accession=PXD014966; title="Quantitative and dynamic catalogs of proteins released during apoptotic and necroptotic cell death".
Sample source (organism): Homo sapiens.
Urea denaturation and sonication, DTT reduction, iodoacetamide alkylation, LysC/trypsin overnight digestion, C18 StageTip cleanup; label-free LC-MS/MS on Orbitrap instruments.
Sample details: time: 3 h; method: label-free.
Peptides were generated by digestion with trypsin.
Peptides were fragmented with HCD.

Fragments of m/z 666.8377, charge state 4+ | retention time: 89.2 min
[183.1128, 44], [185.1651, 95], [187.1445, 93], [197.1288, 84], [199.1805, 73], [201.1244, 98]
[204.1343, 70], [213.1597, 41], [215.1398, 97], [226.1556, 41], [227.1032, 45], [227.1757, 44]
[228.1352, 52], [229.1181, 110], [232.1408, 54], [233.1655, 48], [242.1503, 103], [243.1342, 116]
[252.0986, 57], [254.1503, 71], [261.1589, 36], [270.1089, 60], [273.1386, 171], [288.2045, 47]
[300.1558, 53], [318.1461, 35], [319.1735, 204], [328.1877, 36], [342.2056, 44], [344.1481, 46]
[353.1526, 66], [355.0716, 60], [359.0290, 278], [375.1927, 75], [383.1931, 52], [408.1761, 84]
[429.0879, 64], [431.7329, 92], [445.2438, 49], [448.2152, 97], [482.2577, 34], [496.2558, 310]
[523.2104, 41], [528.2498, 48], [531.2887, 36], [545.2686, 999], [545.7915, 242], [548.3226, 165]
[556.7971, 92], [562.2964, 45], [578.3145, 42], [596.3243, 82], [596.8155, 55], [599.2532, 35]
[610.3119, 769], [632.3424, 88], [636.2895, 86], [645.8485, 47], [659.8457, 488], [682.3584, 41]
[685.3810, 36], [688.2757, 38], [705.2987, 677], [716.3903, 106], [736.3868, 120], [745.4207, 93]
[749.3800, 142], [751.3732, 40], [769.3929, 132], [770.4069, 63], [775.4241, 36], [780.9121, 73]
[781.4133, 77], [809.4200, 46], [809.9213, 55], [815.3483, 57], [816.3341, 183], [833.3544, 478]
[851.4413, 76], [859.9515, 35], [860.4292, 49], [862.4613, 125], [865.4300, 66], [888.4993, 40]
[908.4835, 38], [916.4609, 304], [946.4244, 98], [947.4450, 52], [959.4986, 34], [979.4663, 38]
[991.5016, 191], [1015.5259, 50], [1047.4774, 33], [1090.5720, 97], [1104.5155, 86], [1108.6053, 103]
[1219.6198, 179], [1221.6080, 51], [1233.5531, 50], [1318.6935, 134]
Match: TM[+15.9949]HHLLLEVEVIEGTLQC[+57.0215]PESGR (90%)
Modifications: oxidation on M2 and carbamidomethylation on C18
Calculated monoisotopic mass: 2663.3047 Da
Precursor mass error: +6.4 ppm
Matched intensity: 70%
Backbone bonds with an ion: 18 of 22
Protein: Multifunctional methyltransferase subunit TRM112-like protein (TRMT112, Q9UI30)
Residues: 83-105
Taxon: Homo sapiens
Order not fixed by the main ion series: T1-H4, G22-R23
Explained peaks:
* 545.2686 = y5
* 610.3119 = b10 2+
* 705.2987 = y6
* 659.8457 = b11 2+
* 833.3544 = y7
* 496.2558 = b8 2+
* 545.7915 = b9 2+
* 319.1735 = y3
* 991.5016 = b8
* 816.3341 = y7-NH3
* 1219.6198 = b10
* 273.1386 = y5 2+
* 749.3800 = b6
* 1318.6935 = b11
* 862.4613 = b7
* 243.1342 = int(LE)
* 229.1181 = int(EV)
* 716.3903 = b12 2+
* 242.1503 = int(LQ)
* 201.1244 = int(EV-CO)
* 448.2152 = y4
* 1090.5720 = b9
* 215.1398 = int(TL)
* 185.1651 = int(VI-CO)
* 187.1445 = int(TL-CO)
* 431.7329 = b7 2+
* 636.2895 = b5
* 1104.5155 = y10
* 408.1761 = y7-H2O 2+
* 197.1288 = int(TL-H2O)
* 781.4133 = b13 2+ isotope
* 375.1927 = b6 2+
* 780.9121 = b13 2+
* 199.1805 = int(LL-CO)
* 353.1526 = y6 2+
* 815.3483 = y7-H2O
* 809.9213 = b14 2+ isotope
* 232.1408 = y2
* 300.1558 = int(IEG)
* 1233.5531 = y11
* 528.2498 = y5-NH3
* 809.4200 = b14 2+
* 344.1481 = y6-H2O 2+
* 227.1032 = int(PE)
* 342.2056 = int(LEV)
* 227.1757 = int(LL)
* 523.2104 = b4
* 213.1597 = int(VI)
* 688.2757 = y6-NH3
* 685.3810 = b6-CH4SO
* 328.1877 = int(VEV)
* 859.9515 = b15 2+
* 1047.4774 = y9